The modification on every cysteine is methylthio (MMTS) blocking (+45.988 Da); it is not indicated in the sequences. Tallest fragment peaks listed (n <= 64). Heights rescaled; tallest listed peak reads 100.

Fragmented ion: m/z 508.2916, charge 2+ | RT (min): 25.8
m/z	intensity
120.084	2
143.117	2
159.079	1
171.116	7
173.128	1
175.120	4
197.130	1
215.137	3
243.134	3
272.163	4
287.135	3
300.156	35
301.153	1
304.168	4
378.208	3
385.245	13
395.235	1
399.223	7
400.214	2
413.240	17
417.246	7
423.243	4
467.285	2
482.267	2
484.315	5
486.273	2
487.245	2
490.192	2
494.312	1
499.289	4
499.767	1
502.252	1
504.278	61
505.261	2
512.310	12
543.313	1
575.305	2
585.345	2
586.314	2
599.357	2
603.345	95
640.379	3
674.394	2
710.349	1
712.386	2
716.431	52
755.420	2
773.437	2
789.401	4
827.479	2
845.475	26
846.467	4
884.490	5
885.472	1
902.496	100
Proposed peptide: IGEIVSIER, 0.99
PTMs: none
Theoretical neutral mass: 1014.5710 Da
Error: -2.3 ppm
Bonds covered: 8 of 8
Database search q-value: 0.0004
Species: Trypanosoma brucei
Order not shown by the fragments: none
Peaks accounted for:
- 143.12: a2
- 171.12: b2
- 175.12: y1
- 215.14: int(EI-CO)
- 243.13: int(EI)
- 272.16: a3
- 287.14: y2-NH3
- 300.16: b3
- 304.17: y2
- 385.25: a4
- 395.24: b4-H2O
- 399.22: int(GEIV)
- 400.21: y3-NH3
- 413.24: b4
- 417.25: y3
- 423.24: y7(2+)
- 484.32: a5
- 486.27: y4-H2O
- 487.25: y4-NH3
- 499.29: parent-H2O(2+)
- 504.28: y4
- 512.31: b5
- 585.35: y5-H2O
- 586.31: y5-NH3
- 603.35: y5
- 716.43: y6
- 827.48: y7-H2O
- 845.48: y7
- 846.47: y7+i
- 884.49: y8-H2O
- 885.47: y8-NH3
- 902.50: y8

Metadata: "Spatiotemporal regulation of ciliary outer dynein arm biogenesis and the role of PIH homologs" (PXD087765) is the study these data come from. The specimen is from Trypanosoma brucei. Cleavage enzyme: trypsin. Source instrument: TripleTOF 5600.